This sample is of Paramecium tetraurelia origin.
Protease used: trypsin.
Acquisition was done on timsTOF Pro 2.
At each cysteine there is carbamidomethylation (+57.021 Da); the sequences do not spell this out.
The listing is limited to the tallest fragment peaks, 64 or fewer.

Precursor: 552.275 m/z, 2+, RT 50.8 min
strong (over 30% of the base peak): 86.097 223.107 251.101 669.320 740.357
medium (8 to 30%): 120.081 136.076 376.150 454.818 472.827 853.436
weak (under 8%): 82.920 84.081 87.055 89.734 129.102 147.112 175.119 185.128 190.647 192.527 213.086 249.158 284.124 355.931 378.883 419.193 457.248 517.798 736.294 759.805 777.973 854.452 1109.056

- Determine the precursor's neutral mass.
  Neutral mass = 2 × (m/z − 1.00728) = 1102.535 Da.

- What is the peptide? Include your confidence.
  1) SYIAPDYFK - high, 98%

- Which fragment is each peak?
  - a2, 223.107
- y5, 669.320
- imm L/I, 86.097
- b2, 251.101
- y6, 740.357
- y7, 853.436
- imm Y, 136.076
- internal-PDY, 376.150
- imm F, 120.081
- imm K-NH3, 84.081
- y3, 457.248
- y1-H2O, 129.102
- internal-APD, 284.124
- internal-IA, 185.128
- y1, 147.112
- internal-PD, 213.086

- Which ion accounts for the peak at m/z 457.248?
  That peak, m/z 457.248, is y3: the last 3 residues (YFK), charge 1+.